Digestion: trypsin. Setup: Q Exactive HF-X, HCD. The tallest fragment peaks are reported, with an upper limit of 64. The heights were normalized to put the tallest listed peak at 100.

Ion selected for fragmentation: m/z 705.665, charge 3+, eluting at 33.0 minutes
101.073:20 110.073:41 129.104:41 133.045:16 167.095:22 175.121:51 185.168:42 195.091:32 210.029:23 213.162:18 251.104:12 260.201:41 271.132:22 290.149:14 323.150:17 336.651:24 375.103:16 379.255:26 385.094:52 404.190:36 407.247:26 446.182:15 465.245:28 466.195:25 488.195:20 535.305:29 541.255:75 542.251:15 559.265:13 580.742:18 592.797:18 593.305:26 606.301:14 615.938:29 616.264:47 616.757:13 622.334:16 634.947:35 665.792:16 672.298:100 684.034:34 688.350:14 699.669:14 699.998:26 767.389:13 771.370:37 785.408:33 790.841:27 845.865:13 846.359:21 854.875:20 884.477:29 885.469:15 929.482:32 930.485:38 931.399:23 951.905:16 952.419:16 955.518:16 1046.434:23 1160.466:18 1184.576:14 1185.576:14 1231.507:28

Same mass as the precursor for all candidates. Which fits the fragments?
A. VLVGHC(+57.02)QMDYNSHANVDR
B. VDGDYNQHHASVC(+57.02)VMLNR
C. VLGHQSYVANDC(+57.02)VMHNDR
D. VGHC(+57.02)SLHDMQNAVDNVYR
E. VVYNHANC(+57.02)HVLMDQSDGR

C (VLGHQSYVANDC(+57.02)VMHNDR). Tally of matched b and y ions: 4 for A, 1 for B, 27 for C, 1 for D and 1 for E.

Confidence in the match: 0.99
What each peak is: immonium Q = 101.073; immonium H = 110.073; immonium C(cam) = 133.045; int GH-CO = 167.095; y1 = 175.121; a2 = 185.168; int GH = 195.091; b2 = 213.162; int SY = 251.104; y4++ = 271.132; y2 = 290.149; int GHQ = 323.150; y5++ = 336.651; y3 = 404.190; b4 = 407.247; y7++ = 466.195; b5 = 535.305; y4 = 541.255; y9++ = 580.742; b11++ = 592.797; y15+++ = 615.938; y10++ = 616.264; b6 = 622.334; y16+++ = 634.947; y11++ = 665.792; y5 = 672.298; precursor-H2O+++ = 699.669; precursor-NH3+++ = 699.998; b7-H2O = 767.389; y6 = 771.370; b7 = 785.408; y13++ = 790.841; y14-H2O++ = 845.865; y14-NH3++ = 846.359; y14++ = 854.875; b8 = 884.477; y7 = 931.399; y16++ = 951.905; b9 = 955.518; y8 = 1046.434; y9 = 1160.466; b11 = 1184.576; b11 iso1 = 1185.576; y10 = 1231.507